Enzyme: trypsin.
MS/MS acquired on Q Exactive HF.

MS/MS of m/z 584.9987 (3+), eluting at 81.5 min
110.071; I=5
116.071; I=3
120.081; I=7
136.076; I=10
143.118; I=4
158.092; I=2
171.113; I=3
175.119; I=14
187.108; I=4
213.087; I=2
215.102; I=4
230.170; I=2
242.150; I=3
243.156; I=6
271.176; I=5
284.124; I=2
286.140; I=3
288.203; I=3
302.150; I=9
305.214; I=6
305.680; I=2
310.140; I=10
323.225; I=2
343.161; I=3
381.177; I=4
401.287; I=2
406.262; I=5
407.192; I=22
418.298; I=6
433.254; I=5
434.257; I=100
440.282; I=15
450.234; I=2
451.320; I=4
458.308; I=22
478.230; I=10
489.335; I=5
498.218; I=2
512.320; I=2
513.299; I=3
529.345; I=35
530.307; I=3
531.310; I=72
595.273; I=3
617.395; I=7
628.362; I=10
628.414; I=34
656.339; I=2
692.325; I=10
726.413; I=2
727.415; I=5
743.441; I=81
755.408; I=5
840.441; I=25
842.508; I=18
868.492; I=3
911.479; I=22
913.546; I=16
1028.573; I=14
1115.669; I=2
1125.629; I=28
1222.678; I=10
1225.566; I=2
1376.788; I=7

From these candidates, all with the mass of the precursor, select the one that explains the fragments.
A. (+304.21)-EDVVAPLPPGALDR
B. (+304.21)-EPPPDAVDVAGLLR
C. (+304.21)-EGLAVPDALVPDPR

Which one? B, (+304.21)-EPPPDAVDVAGLLR.

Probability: 0.99
Peak assignments:
143.118	int AV-CO
158.092	y1-NH3
171.113	int AV
175.119	y1
187.108	int VD-CO
213.087	int PD
215.102	int VD
242.150	int AGL
271.176	y2-NH3
284.124	int PDA
286.140	int DAV
288.203	y2
305.214	whole tag
310.140	int PPD
343.161	int DVAG
381.177	int PPDA
401.287	y3
406.262	a1
407.192	int PPPD
434.257	b1
458.308	y4
478.230	int PPPDA
498.218	int PDAVD
512.320	y5-NH3
513.299	b2-H2O
529.345	y5
531.310	b2
595.273	int PPDAVD
628.362	b3
628.414	y6
726.413	y7-NH3
743.441	y7
840.441	b5
842.508	y8
911.479	b6
913.546	y9
1028.573	y10
1125.629	y11
1222.678	y12